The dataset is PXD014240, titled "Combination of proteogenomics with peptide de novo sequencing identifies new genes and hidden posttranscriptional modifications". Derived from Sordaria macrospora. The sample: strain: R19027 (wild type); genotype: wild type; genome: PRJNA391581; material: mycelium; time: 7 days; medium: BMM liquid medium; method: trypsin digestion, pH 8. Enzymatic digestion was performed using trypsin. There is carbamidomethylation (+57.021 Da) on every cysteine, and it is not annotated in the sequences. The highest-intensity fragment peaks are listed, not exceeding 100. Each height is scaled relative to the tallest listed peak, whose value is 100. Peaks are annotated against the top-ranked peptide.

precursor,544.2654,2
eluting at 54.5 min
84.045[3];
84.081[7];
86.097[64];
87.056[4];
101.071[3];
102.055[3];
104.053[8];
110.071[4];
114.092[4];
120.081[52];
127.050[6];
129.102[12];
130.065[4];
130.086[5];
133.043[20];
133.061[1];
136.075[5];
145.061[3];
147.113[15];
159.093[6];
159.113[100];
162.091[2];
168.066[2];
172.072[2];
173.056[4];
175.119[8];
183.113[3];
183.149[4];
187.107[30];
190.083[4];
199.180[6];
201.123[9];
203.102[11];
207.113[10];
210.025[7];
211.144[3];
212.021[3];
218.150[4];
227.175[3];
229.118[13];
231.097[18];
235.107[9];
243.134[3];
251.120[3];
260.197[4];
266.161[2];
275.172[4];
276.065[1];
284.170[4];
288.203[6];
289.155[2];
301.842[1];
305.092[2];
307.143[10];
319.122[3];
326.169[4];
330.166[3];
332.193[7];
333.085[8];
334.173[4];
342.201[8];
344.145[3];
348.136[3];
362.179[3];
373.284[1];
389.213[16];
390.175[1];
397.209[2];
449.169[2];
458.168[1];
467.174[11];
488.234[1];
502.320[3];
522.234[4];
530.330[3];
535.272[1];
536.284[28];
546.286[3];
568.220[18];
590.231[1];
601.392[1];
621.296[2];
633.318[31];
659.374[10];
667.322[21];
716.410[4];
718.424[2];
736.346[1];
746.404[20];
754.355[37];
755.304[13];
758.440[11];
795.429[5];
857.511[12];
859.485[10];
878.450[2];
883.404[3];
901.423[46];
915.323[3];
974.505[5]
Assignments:
- 159.113: a2
- 120.081: imm. F
- 901.423: y9
- 754.355: y8
- 187.107: b2
- 536.284: y6
- 667.322: y7
- 389.213: y5
- 147.113: y1
- 129.102: y1-H2O
- 207.113: internal-FS-CO
- 235.107: internal-FS
- 201.123: y2-NH3
- 104.053: imm. M
- 332.193: y4
- 84.081: imm. K-NH3
- 130.086: y1-NH3
- 334.173: b3
- 275.172: y3
- 218.150: y2
- 883.404: y9-H2O
- 172.072: internal-GGG
- 736.346: y8-H2O
Sequence: SVFSMFGGGAK 99%
Error: -0.5 ppm; Explained intensity: 47%; Bond coverage: 9 of 10; Source protein: RanBD1 domain-containing protein (SMACR_01879, A0A8S8ZYP0); Taxon: Sordaria macrospora; Neutral mass: 1086.516 Da